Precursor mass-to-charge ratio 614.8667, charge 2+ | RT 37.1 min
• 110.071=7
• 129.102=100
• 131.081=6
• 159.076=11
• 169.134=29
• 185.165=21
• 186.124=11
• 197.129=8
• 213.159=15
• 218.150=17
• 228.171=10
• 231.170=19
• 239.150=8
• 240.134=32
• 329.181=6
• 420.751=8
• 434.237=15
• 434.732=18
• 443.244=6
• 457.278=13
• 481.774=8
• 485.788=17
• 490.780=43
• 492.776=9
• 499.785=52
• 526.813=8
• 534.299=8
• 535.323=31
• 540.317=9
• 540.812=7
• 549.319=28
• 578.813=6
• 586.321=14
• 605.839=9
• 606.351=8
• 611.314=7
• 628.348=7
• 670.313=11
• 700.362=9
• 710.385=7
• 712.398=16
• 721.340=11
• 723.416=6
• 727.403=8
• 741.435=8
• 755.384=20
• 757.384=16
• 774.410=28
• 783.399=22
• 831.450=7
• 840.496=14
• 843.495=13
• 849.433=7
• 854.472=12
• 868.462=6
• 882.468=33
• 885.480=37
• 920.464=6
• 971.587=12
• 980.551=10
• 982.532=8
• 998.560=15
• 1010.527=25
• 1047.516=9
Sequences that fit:
  GTVKAENGKLVI: 99%
Elemental formula: C54H97N15O17
Calculated mass: 1227.7187 Da
Error: +0.1 ppm
Explained intensity: 41%
From protein: Glyceraldehyde-3-phosphate dehydrogenase (GAPDH, P04406)
Location: 58-69
Organism: Homo sapiens
Precursor neutral mass: 1227.719 Da
Interpreted peaks:
y(2) 231.17
y(8) 843.50
y(9) 971.59
b(2) 159.08
b(5) 457.28
b(6) 586.32
b(7) 700.36
b(8) 757.38
b(9) 885.48
b(9)^2 443.24
b(10) 998.56
b(10)^2 499.79
b(11)^2 549.32
y(2)-18 213.16
b(3)-18 240.13
b(9)-18^2 434.24
b(9)-17^2 434.73
b(10)-18 980.55
b(10)-18^2 490.78
b(11)-18^2 540.32
b(11)-17^2 540.81
a(2) 131.08
p-17^2 606.35
int(KAE) 329.18

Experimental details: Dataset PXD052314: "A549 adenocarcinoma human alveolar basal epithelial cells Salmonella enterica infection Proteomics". Organisms in this study: Escherichia coli and Homo sapiens. Recorded for this sample: strain: A549; material: cells. Prep note: protease digestion skipped. Recorded with HCD fragmentation (instrument: Orbitrap Exploris 480).